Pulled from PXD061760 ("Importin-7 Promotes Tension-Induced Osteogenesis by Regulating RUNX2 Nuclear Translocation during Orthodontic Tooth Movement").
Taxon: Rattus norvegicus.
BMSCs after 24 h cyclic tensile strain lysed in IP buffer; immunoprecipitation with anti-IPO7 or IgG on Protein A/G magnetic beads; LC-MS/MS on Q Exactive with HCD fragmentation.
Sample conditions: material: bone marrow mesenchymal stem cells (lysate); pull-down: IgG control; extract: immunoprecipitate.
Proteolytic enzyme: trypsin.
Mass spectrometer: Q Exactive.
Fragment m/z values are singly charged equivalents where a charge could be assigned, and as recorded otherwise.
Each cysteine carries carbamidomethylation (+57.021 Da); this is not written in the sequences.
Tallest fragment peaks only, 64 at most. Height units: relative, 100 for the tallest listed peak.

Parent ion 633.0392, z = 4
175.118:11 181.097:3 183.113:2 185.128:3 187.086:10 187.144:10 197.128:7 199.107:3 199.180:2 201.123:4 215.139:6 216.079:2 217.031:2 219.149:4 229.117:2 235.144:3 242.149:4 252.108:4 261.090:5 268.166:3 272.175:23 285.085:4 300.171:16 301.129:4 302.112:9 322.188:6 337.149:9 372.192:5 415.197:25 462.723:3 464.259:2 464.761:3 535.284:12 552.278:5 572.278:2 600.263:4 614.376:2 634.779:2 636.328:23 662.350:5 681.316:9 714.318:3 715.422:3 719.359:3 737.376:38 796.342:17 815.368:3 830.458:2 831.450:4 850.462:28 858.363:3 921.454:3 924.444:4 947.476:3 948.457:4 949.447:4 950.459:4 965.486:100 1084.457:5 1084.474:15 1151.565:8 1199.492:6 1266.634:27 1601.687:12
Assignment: LTALDYHNPTGFN(deam)CKDETEFR
Match confidence: very strong
Other possibilities: none close
Modified residues: deamidation on N13 | Chemical formula: C110H161N29O38S | Calculated monoisotopic mass: 2528.1278 Da | Explained intensity: 21% | Order not fixed by the main ion series: L1-T2, A3-H7, P9-F12, T18-E19
Marked peaks: {"y1+": 175.118, "a2+": 187.144, "b2-H2O+": 197.128, "b2+": 215.139, "b3-H2O+": 268.166, "y2+": 322.188, "y7++": 462.723, "y4+": 552.278, "y9++": 600.263, "y5+": 681.316, "y6+": 796.342, "y14++": 858.363, "y7+": 924.444, "y8+": 1084.474, "y9+": 1199.492, "y13+": 1601.687}